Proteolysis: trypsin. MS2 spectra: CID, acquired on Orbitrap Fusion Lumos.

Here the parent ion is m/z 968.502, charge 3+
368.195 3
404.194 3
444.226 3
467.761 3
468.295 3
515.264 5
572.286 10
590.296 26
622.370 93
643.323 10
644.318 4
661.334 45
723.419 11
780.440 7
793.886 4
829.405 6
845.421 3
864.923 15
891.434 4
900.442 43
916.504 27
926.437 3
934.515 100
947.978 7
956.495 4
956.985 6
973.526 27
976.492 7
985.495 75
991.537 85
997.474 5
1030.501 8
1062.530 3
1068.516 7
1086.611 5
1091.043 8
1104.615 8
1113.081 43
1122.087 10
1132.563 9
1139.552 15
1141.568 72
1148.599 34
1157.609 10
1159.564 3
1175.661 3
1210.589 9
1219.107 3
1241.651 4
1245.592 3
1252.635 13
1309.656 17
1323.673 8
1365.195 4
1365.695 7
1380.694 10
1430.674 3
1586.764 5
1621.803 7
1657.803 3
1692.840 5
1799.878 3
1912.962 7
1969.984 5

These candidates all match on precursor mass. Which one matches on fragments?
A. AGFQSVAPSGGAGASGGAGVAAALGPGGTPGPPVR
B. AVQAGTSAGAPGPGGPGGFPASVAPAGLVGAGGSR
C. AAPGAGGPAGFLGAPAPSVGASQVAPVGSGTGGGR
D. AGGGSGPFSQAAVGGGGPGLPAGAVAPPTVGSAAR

Answer: A (AGFQSVAPSGGAGASGGAGVAAALGPGGTPGPPVR). Totals of matched b and y ions: 23 for A, 0 for B, 1 for C and 0 for D.

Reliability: near certain, 99%
Ion assignments: 404.194 is b4+, 467.761 is y10++, 468.295 is y4+, 572.286 is b6-H2O+, 590.296 is b6+, 622.370 is y6+, 643.323 is b7-H2O+, 661.334 is b7+, 723.419 is y7+, 780.440 is y8+, 845.421 is b9+, 916.504 is y10-H2O+, 934.515 is y10+, 973.526 is y11-H2O+, 991.537 is y11+, 1030.501 is b12+, 1086.611 is y12-H2O+, 1104.615 is y12+, 1113.081 is y28-H2O++, 1122.087 is y28++, 1148.599 is y29-H2O++, 1157.609 is y29++, 1175.661 is y13+, 1241.651 is y31-H2O++, 1245.592 is b15+, 1430.674 is b18+, 1586.764 is b20+, 1657.803 is b21+, 1799.878 is b23+, 1912.962 is b24+, 1969.984 is b25+